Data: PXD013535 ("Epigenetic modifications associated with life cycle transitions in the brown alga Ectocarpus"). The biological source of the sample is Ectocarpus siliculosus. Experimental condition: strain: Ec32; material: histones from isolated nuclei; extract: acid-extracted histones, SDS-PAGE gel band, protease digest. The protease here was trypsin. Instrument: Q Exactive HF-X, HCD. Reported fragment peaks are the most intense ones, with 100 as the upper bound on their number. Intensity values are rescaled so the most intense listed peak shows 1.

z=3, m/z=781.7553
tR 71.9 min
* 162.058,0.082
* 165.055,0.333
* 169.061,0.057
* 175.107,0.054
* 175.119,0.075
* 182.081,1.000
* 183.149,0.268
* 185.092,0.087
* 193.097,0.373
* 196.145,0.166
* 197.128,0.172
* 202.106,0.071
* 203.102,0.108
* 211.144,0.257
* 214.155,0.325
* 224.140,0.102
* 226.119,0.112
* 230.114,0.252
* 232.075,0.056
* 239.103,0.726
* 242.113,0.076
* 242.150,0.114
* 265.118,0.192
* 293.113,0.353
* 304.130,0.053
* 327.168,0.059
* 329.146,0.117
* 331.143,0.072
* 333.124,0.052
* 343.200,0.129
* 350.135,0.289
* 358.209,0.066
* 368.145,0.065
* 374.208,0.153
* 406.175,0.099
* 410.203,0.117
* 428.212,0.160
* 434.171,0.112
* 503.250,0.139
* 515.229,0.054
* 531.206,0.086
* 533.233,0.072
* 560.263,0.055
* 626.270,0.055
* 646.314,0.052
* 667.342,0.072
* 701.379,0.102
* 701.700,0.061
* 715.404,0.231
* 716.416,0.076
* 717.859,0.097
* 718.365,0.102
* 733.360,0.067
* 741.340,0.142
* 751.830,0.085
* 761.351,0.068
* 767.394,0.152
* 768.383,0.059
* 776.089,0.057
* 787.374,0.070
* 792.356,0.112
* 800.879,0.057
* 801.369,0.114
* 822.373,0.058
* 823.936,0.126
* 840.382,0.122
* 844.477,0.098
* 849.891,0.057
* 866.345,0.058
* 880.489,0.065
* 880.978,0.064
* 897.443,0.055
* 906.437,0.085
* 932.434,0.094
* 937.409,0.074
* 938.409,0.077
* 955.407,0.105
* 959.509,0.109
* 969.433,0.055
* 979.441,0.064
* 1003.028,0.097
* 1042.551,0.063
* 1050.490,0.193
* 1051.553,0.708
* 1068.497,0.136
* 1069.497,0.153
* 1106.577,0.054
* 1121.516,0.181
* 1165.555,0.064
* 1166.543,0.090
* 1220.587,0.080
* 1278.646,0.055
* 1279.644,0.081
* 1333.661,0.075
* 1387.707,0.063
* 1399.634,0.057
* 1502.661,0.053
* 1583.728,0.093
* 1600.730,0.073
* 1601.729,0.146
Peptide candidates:
1. QLPSGTLLVTGPYSVN[Deamidated]GVPMRR [very likely, 85%]
PTMs: deamidation on N16
Formula: C103H171N29O31S
Calculated mass: 2342.2417 Da
Precursor mass error: +1.0 ppm
Bonds covered: 10 of 21
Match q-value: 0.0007
Protein: 60S ribosomal protein L6 (Esi_0055_0025, D7G468)
Position in protein: 61-82
Taxon: Ectocarpus siliculosus
Order not shown by the fragments: Q1-L2, G5-T6, G11-N16, G17-R21
What each peak is:
175.12: y1
715.40: y6
358.21: y6^2
1333.66: y12
667.34: y12^2
717.86: y13^2
767.39: y14^2
823.94: y15^2
880.49: y16^2
959.51: y18^2
1003.03: y19^2
1051.55: y20^2
242.15: b2
1042.55: y20-H2O^2
224.14: b2-H2O
214.16: a2
776.09: parent-NH3^3
718.37: y13^2+i